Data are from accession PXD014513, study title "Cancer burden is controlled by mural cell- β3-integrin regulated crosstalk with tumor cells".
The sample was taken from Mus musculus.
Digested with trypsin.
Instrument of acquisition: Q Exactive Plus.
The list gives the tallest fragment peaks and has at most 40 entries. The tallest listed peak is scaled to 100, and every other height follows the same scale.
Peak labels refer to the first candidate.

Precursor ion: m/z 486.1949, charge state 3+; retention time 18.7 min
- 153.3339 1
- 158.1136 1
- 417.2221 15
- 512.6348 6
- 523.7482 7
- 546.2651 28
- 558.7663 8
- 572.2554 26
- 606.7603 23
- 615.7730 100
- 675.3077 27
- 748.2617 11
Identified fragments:
y4	417.2221
y5 +E	546.2651
y6 +E	675.3077
y10++	523.7482
y12-H3PO4++	615.7730
Putative peptide: GADS(ph)GGEKEEGANR 90%
Modified residues: phosphorylation on S4; Intensity explained: 70%; Bond coverage: 4 of 13; Species: Mus musculus; Measured neutral mass: 1455.563 Da; Residues whose order the peaks leave open: G1-S4, G5-K8, G11-R14